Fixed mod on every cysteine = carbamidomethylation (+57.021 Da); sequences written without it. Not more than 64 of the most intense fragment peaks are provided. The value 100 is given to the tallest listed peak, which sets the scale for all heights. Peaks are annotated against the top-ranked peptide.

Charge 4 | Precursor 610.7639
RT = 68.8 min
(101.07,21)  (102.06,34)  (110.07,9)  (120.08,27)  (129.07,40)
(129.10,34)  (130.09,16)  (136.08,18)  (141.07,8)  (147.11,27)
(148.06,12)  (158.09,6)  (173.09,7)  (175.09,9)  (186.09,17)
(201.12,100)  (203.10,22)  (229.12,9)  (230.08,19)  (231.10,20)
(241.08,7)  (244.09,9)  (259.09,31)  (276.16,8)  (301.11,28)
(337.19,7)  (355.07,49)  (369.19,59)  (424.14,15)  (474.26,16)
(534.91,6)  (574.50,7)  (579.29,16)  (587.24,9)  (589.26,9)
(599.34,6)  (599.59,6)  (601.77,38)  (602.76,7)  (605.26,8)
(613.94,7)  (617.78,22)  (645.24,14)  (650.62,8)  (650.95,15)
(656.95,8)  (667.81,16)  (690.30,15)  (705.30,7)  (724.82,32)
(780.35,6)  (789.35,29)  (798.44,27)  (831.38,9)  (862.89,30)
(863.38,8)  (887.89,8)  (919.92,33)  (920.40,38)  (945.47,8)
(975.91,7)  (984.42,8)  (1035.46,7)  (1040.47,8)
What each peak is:
mz,ion
147.11,y1 +K
369.19,y6++
1040.47,y9 +STD
589.26,y10++ +H
617.78,y11++ +G
724.82,y13++ +DV
789.35,y14++ +E
862.89,y15++ +F
919.92,y16++ +N
984.42,y17++ +E
690.30,y18+++ +T
129.07,b2 +AG
186.09,b3 +G
301.11,b4 +D
129.10,y1-H2O
130.09,y1-NH3
337.19,y6-CH4SO++
780.35,y14-H2O++
975.91,y17-NH3++
101.07,a2
158.09,a3
230.08,internal GGD
244.09,internal GDA
102.06,immonium E
110.07,immonium H
120.08,immonium F
First choice: AGGDATENFEDVGHSTDAREM[Oxidation]SK
Confidence in the match: 0.99
Calculated mass: 2439.0245 Da; Source protein: Cytochrome b5 (CYB5A, P00167); Organism: Homo sapiens; Neutral mass: 2439.026 Da

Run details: The sample is from Homo sapiens. Sample conditions: method: Q Exactive, LC-MS/MS. How were the ions fragmented? By HCD.